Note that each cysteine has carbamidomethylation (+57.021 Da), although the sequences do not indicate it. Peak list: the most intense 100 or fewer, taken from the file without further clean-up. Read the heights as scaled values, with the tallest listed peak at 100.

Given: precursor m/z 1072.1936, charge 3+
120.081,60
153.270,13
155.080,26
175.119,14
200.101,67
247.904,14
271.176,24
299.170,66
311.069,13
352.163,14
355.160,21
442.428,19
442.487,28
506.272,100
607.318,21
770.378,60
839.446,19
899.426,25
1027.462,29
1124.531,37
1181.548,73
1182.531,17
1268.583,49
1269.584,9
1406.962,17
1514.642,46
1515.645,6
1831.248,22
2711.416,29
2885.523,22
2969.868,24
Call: GAAVVTTGTVVGFQEGIIDMSGPGAEYTPFSR
Estimated probability: 90%
Competing matches: none found
Calculated monoisotopic mass: 3213.5652 Da | Intensity explained: 76% | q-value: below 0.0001 | From protein: Glycine reductase complex component B alpha and beta (HMPREF9195_00487, A0AA87TFS1) | Order taken from the database: G1-A3, V5-I18, D19-M20, G24-A25, P29-S31
Explained peaks: 506.27 y4 | 1181.55 y11 | 200.10 b3 | 299.17 b4 | 120.08 imm F | 770.38 y6 | 1268.58 y12 | 1514.64 y14 | 1124.53 y10 | 1027.46 y9 | 155.08 internal-GP | 899.43 y7 | 271.18 a4 | 355.16 internal-PGAE | 607.32 y5 | 839.45 b10-H2O | 175.12 y1 | 1269.58 y12 iso1 | 1515.65 y14 iso1

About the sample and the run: Sample details: material: cell pellet. Cleaved with trypsin. Instrument for these spectra: Q Exactive.